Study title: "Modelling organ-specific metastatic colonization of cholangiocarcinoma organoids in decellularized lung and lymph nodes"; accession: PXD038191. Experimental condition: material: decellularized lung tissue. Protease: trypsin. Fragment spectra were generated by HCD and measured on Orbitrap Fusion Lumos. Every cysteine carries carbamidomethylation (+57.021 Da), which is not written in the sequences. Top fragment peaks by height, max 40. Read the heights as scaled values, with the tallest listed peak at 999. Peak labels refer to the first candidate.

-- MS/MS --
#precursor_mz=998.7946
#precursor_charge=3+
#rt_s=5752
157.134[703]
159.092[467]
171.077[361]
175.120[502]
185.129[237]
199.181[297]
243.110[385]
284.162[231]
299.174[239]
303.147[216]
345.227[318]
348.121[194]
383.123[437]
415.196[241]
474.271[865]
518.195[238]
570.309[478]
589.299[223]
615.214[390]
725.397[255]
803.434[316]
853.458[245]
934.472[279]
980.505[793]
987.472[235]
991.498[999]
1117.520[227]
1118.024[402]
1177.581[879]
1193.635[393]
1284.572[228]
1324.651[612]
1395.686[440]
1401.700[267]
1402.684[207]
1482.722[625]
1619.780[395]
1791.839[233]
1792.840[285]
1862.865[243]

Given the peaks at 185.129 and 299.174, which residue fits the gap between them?
The peaks are 114.045 apart, matching asparagine (N) with residue mass 114.043.

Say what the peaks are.
a2 at 157.134, imm W at 159.092, y1 at 175.120, b2 at 185.129, int NQ at 243.110, b3 at 299.174, y3 at 345.227, y4 at 474.271, y5 at 589.299, y7 at 803.434, y8 at 934.472, y9 at 991.498, y20++ at 1117.520, y20++ M+1 at 1118.024, y10 at 1177.581, y23++ at 1284.572, y11 at 1324.651, y12 at 1395.686, y13 at 1482.722, y14 at 1619.780, y16 at 1791.839, y16 M+1 at 1792.840, y17 at 1862.865

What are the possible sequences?
- AINQGNYGWQAGN[Deamidated]HSAFWGMTLDEGIR | 90%

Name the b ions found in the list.
b2 and b3.

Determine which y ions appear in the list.
y1, y3, y4, y5, y7, y8, y9, y10, y11, y12, y13, y14, y16, y17, y20 and y23.

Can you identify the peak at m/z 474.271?
At m/z 474.271: y4, corresponding to the last 4 residues (EGIR), charge 1+.